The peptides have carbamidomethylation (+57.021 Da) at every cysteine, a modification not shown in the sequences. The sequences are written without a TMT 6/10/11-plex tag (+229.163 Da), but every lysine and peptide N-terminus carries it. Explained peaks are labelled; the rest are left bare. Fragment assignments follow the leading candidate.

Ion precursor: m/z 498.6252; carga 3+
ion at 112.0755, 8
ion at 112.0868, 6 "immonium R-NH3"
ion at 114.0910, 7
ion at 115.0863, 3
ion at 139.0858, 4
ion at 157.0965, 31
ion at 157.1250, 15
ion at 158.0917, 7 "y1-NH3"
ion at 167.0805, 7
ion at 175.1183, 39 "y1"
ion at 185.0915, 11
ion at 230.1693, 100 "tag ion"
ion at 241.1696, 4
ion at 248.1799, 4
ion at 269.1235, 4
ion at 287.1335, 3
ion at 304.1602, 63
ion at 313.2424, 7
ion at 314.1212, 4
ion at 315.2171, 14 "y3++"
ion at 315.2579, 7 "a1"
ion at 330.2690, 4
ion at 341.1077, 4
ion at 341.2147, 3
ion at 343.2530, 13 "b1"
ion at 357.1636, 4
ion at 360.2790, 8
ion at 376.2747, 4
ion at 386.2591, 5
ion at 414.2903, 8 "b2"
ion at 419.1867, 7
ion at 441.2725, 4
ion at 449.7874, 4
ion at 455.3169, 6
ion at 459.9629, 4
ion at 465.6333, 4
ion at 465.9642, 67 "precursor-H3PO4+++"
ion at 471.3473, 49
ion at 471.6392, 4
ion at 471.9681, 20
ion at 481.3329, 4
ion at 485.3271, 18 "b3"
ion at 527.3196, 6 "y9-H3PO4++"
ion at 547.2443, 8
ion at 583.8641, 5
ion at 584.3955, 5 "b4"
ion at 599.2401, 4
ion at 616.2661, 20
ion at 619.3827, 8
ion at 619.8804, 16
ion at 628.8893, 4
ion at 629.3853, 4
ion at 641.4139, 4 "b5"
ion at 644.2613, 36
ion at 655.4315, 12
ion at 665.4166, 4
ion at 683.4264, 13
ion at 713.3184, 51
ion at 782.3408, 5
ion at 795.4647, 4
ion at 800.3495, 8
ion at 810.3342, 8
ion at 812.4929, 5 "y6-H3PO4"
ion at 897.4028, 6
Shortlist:
  LAAVGGS(+79.97)PKR (99%)
PTMs: phosphorylation on S7
Error: +0.3 ppm
Explained intensity: 36%
Cleavages seen: 7 of 9
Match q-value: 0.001
Residues whose order the peaks leave open: G6-S7, P8-K9

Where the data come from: The specimen is from Chlamydomonas reinhardtii. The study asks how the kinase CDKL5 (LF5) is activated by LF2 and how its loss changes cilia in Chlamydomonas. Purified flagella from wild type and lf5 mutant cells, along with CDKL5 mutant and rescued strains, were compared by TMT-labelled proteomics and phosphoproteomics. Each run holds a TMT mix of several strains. Sample conditions: method: TMT 6-plex, Q Exactive Plus. The proteins underwent trypsin digestion. Note that fragmentation was by HCD.